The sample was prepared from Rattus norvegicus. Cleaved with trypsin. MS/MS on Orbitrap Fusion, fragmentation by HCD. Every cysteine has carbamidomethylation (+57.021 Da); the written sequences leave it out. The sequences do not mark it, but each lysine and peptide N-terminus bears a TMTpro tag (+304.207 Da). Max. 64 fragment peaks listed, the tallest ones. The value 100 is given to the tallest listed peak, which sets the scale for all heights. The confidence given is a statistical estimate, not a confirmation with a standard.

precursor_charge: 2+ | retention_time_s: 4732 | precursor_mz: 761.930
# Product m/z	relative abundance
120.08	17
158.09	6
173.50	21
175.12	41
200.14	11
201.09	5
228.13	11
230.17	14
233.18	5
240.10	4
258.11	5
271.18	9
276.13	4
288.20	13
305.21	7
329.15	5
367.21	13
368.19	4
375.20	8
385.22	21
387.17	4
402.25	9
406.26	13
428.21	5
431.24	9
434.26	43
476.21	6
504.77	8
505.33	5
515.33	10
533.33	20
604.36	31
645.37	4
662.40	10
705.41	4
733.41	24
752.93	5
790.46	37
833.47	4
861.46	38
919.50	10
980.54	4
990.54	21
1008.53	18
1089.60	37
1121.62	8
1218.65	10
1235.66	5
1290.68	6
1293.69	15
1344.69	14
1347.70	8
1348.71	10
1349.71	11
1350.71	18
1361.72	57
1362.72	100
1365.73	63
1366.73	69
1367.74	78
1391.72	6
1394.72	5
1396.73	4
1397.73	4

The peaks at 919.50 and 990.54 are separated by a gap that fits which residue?
Here the gap is 71.04, a match for alanine (A) with its residue mass of 71.04.

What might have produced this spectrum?
EVAEQFLNIR
Certainty: almost certain

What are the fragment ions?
{"120.08": "F immonium", "158.09": "y1-NH3", "175.12": "y1", "200.14": "int(LN-CO)", "201.09": "int(AE)", "228.13": "int(LN)", "240.10": "int(EQ-H2O)", "258.11": "int(EQ)", "271.18": "y2-NH3", "276.13": "int(QF)", "288.20": "y2", "305.21": "whole tag", "329.15": "int(AEQ)", "375.20": "int(FLN)", "385.22": "y3-NH3", "402.25": "y3", "406.26": "a1", "428.21": "int(VAEQ)", "434.26": "b1", "476.21": "int(AEQF)", "505.33": "a2", "515.33": "y4", "533.33": "b2", "604.36": "b3", "645.37": "y5-NH3", "662.40": "y5", "705.41": "a4", "733.41": "b4", "752.93": "prec-H2O^2", "790.46": "y6", "833.47": "a5", "861.46": "b5", "919.50": "y7", "980.54": "a6", "990.54": "y8", "1008.53": "b6", "1089.60": "y9", "1121.62": "b7", "1235.66": "b8"}

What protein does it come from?
Cytochrome b-c1 complex subunit 2, mitochondrial (Uqcrc2, P32551), residues 231 to 240.

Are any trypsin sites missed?
None were missed.